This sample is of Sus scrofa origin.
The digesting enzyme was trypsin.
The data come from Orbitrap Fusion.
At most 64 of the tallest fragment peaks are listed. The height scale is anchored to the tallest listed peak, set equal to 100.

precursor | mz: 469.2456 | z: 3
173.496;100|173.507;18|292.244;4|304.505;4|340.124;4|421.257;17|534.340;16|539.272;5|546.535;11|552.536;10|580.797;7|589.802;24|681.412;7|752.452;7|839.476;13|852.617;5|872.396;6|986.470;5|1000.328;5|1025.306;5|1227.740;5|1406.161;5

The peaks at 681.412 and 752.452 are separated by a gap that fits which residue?
Observed 71.040, residue mass 71.037, matched to alanine (A).

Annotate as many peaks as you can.
421.257	y(3) +FVR
534.340	y(4) +L
681.412	y(5) +F
752.452	y(6) +A
839.476	y(7) +S
589.802	y(10)^2 +SDH
872.396	b(9)
580.797	y(10)-18^2
340.124	int SDH

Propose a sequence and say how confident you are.
1) GGISDHSAFLFVR | secure, 99%